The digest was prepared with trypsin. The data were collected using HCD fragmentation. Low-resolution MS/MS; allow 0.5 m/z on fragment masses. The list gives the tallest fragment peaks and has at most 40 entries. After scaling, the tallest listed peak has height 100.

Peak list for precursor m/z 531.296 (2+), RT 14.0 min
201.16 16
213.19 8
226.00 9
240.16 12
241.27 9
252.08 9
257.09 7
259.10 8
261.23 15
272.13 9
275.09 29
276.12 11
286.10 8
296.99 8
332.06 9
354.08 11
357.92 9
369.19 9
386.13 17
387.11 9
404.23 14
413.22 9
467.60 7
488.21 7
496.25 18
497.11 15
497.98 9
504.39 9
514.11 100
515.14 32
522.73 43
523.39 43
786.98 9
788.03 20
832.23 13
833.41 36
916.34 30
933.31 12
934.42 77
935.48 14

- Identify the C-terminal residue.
  The residue is lysine (K).

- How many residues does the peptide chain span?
  Its length is 9 residues.

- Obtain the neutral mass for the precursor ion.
  That works out to 1060.577 Da: (m/z − 1.00728) × 2.

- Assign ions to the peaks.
  b2-NH3 = 213.19; y4 2+ = 252.08; y2-H2O = 257.09; y2 = 275.09; y3-H2O = 386.13; y3 = 404.23; y8 2+ = 467.60; y7 = 832.23; y8-NH3 = 916.34; y8 = 933.31

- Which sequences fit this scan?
  KTAEEVEKK
Probability correct: 99%
Alternative assignments: none found

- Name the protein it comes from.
  Foldase protein PrsA (prsA, P24327), residues 148 to 156.